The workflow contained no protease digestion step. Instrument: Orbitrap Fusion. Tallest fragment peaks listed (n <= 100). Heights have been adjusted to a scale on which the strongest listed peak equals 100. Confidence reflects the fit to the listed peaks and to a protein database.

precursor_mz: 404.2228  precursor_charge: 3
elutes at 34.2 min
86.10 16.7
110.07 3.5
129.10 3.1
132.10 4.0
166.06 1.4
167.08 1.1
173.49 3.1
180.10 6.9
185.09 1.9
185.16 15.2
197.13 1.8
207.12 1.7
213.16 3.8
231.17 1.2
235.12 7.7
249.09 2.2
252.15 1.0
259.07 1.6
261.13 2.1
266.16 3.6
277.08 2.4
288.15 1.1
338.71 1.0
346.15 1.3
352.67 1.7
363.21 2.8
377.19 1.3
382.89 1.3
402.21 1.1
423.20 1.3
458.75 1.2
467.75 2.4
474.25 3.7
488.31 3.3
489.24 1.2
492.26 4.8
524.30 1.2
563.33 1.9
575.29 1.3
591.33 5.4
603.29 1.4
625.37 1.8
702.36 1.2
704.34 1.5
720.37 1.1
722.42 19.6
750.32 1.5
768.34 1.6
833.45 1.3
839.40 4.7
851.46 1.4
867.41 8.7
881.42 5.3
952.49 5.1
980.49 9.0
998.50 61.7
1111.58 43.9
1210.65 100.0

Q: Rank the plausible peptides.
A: VIM[Oxidation]EPHKEVL (confidence 99%)

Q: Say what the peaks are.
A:
y1 132.10
y2 231.17
y4 488.31
y5 625.37
y6 722.42
y8 998.50
y9 1111.58
b2 213.16
b4 489.24
b8 980.49
y7-18 833.45
a2 185.16
a8 952.49
parent-64^3+ 382.89
parent 1210.65
int PH-28 207.12
int PH 235.12
int M[Oxidation]E-28 249.09
int M[Oxidation]E-18 259.07
int IM[Oxidation] 261.13
int HK 266.16
int M[Oxidation]E 277.08
int PHK 363.21
int EPHK 492.26
int PHKEV 591.33
imm. L/I 86.10
imm. H 110.07

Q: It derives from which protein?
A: Transformation/transcription domain-associated protein (TRRAP, Q9Y4A5), residues 1277 to 1286.

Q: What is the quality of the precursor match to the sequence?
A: Expected m/z 404.2215; deviation +3.2 ppm.